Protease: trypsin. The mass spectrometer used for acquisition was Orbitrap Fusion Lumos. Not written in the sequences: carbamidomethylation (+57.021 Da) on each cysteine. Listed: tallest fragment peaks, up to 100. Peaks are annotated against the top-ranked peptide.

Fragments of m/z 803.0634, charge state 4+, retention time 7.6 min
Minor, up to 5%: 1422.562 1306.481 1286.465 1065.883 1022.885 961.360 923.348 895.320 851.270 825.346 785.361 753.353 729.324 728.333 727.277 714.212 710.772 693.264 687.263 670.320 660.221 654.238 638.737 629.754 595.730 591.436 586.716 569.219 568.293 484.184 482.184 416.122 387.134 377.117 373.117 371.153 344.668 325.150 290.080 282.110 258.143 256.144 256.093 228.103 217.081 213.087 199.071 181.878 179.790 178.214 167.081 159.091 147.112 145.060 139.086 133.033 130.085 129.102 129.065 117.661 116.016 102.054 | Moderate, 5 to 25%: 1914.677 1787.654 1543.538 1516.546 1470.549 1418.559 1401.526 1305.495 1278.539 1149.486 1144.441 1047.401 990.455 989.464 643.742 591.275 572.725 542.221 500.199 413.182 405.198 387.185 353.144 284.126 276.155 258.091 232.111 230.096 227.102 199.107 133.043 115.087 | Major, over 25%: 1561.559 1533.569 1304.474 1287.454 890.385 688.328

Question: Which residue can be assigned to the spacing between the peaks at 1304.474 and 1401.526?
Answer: The step is 97.052; proline (P) has residue mass 97.053 and matches it.

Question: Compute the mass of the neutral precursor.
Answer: First m/z − 1.00728, then × 4: 3208.224 Da.

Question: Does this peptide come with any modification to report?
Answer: Modifications to report: none.

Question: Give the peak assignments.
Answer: y1+ at 147.11 | y2+ at 276.16 | y3+ at 405.20 | y5+ at 688.33 | y5++ at 344.67 | y7+ at 890.39 | y8+ at 989.46 | y9+ at 1149.49 | y10+ at 1278.54 | y12+ at 1422.56 | b2+ at 258.09 | b5+ at 591.28 | b6+ at 728.33 | b7+ at 785.36 | b11+ at 1304.47 | b12+ at 1401.53 | b13+ at 1561.56 | b15+ at 1787.65 | y1-H2O+ at 129.10 | y1-NH3+ at 130.09 | y2-H2O+ at 258.14 | y3-H2O+ at 387.19 | y5-H2O+ at 670.32 | b11-H2O+ at 1286.47 | b11-H2O++ at 643.74 | b13-H2O+ at 1543.54 | a1+ at 133.04 | a2+ at 230.10 | a13+ at 1533.57 | int. GS at 145.06 | int. SE-H2O at 199.07 | int. PE-CO at 199.11 | int. DP at 213.09 | int. SE at 217.08 | int. PE at 227.10 | int. PEG at 284.13 | int. CE at 290.08 | int. PEGS at 371.15 | int. DPC at 373.12 | int. CPE at 387.13 | int. PWE at 413.18 | int. PCPE at 484.18 | int. PEGSE at 500.20 | int. PWEE at 542.22 | immonium E at 102.05 | immonium W at 159.09

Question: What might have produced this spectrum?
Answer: CPPVHHGCEDDPCPEGSECVSDPWEEK - almost certain

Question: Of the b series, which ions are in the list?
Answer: b2, b5, b6, b7, b11, b12, b13 and b15.

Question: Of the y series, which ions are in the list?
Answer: y1, y2, y3, y5, y7, y8, y9, y10 and y12.

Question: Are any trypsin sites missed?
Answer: None.

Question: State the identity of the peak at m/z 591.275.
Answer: The peak at m/z 591.275 comes from b5+, that is, the first 5 residues (CPPVH), charge 1+.